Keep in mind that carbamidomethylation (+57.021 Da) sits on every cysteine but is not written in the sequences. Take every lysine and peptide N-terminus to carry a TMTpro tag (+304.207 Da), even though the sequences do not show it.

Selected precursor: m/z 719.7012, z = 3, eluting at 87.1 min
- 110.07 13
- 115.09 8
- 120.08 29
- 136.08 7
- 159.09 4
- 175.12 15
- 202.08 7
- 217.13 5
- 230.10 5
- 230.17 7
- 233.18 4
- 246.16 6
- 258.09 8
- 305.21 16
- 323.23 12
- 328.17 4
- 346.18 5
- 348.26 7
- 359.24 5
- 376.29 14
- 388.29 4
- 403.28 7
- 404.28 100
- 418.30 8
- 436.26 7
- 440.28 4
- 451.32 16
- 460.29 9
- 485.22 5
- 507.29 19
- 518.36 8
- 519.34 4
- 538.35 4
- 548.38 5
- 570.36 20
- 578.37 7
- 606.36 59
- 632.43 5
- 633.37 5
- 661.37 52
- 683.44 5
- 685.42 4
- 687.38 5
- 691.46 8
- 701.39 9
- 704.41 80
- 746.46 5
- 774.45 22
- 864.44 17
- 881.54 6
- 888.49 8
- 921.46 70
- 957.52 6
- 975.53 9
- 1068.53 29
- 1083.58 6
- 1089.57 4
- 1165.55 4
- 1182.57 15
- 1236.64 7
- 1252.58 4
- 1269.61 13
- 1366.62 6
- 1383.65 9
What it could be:
1. VPCLNSNFGCPFTLAR (secure)
Modified residues: only the fixed ones
Cleavages seen: 13 of 15
Protein's organism: Rattus norvegicus
Fragment annotation: 120.08 (immonium F); 175.12 (y1); 202.08 (NS internal); 230.10 (PC-CO internal); 246.16 (y2); 258.09 (PC internal); 305.21 (intact tag); 328.17 (PFT-H2O internal); 346.18 (PFT internal); 359.24 (y3); 376.29 (a1); 404.28 (b1); 460.29 (y4); 485.22 (PCLN internal); 633.37 (a3); 661.37 (b3); 687.38 (y6-NH3); 704.41 (y6); 746.46 (a4); 774.45 (b4); 864.44 (y7); 888.49 (b5); 921.46 (y8); 957.52 (b6-H2O); 975.53 (b6); 1068.53 (y9); 1089.57 (b7); 1165.55 (y10-NH3); 1182.57 (y10); 1236.64 (b8); 1252.58 (y11-NH3); 1269.61 (y11); 1366.62 (y12-NH3); 1383.65 (y12)

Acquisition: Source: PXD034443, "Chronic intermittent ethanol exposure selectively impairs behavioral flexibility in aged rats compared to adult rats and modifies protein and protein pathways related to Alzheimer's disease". Sample from Rattus norvegicus. Sample conditions: material: hippocampus; time: aged (70 weeks old at start); tmt mix: ethanol gavage and water gavage rats; fraction: 5. enzyme=trypsin. Instrument used: Q Exactive HF.